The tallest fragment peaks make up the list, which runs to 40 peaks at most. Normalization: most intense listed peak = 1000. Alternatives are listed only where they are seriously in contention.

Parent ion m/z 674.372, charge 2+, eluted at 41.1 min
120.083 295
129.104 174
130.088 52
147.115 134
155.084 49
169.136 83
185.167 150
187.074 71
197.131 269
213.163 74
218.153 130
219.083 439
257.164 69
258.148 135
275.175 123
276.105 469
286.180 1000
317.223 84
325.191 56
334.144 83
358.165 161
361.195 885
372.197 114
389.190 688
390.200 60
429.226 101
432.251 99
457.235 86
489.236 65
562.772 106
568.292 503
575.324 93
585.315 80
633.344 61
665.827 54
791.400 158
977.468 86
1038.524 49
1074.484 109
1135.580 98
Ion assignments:
147.115,y_1+ +K
1038.524,y_9+
1135.580,y_10+ +P
568.292,y_10++
213.163,b_2+ +VL
129.104,y_1-H2O+
130.088,y_1-NH3+
185.167,a_2+
120.083,imm(F)
Best candidate: VLPGFDEDSKIK
Assignment confidence: 0.90
Calculated monoisotopic mass: 1346.7082 Da | Matched intensity: 20% | Bond coverage: 3 of 11 | Source protein: DUF1846 domain-containing protein (RAK27_14905, A0AAW9JT05) | Location: 46-57 | Taxon: Carnobacterium maltaromaticum | Neutral mass: 1346.729 Da

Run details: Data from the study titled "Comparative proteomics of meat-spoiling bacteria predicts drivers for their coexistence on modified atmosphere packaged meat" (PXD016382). Recorded for this sample: material: bacterial cells; medium: meat simulation medium; time: exponential growth phase. The protease used was trypsin. The instrument was Q Exactive HF-X, and the fragmentation method was HCD.